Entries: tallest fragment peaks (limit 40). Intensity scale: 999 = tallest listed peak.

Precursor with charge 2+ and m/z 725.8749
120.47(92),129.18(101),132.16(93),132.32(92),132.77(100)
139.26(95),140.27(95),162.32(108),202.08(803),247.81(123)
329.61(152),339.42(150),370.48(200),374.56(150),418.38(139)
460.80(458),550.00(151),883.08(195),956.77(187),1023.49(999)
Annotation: 1023.49 (y9) | 202.08 (b2)
Peptide call: SNLIDDAFSILDK
Posterior probability: 60%
Lower-ranked matches: another sequence or form [40%]
Precursor neutral mass: 1449.735 Da

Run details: In terms of species, the sample is from Arabidopsis thaliana. The digesting enzyme was trypsin. The peptides were measured on Q Exactive. Note that fragments of known charge are reported as if singly charged.